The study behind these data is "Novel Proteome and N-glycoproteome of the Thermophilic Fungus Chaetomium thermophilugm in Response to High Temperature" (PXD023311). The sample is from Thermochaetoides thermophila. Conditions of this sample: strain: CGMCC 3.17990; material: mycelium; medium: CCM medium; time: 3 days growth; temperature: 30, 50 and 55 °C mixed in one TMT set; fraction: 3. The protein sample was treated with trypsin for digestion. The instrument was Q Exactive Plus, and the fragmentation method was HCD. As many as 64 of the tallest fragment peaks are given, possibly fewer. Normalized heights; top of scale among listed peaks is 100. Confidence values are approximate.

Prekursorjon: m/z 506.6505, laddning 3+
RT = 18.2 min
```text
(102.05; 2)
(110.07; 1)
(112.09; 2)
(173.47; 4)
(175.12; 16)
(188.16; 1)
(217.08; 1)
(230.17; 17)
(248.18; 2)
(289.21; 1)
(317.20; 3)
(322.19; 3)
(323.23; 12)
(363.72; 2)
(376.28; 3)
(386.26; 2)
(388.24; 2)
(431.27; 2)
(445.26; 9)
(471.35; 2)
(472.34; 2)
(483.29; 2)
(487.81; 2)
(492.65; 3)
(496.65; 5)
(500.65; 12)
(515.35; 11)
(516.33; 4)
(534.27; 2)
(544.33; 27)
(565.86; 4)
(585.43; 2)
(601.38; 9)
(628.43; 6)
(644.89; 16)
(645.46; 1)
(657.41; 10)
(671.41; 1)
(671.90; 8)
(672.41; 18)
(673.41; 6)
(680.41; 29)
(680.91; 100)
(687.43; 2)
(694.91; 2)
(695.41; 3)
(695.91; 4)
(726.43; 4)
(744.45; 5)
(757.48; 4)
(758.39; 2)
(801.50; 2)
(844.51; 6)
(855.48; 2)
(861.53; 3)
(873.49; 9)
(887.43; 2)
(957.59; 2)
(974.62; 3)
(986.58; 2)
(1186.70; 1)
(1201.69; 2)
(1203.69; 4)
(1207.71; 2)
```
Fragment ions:
| m/z | ion |
|---|---|
| 102.05 | imm E |
| 112.09 | imm R-NH3 |
| 175.12 | y1 |
| 217.08 | int(SE) |
| 230.17 | cleaved tag |
| 289.21 | a1 |
| 317.20 | b1 |
| 323.23 | y3 2+ |
| 388.24 | b2 |
| 431.27 | y5 2+ |
| 445.26 | b3 |
| 471.35 | int(IK(tmt)) |
| 487.81 | y6 2+ |
| 500.65 | prec-H2O 3+ |
| 515.35 | y2-NH3 |
| 516.33 | a4 |
| 544.33 | b4 |
| 565.86 | y8 2+ |
| 601.38 | y9 2+ |
| 628.43 | y3-NH3 |
| 645.46 | y3 |
| 657.41 | b5 |
| 672.41 | b9 2+ |
| 687.43 | int(SEIK(tmt)) |
| 726.43 | b6-H2O |
| 744.45 | b6 |
| 757.48 | y4-NH3 |
| 844.51 | y5-NH3 |
| 855.48 | b7-H2O |
| 861.53 | y5 |
| 873.49 | b7 |
| 957.59 | y6-NH3 |
| 974.62 | y6 |
| 986.58 | b8 |
Possible sequences:
  (tmt)-SAGVLSEIK(tmt)R (almost certain, 99%)
Error: -3.0 ppm | Intensity explained: 50% | Bonds covered: 9 of 9 | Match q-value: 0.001 | Protein match: Glucanase (CTHT_0031000, G0S477) | Organism: Chaetomium thermophilum | Order not shown by the fragments: none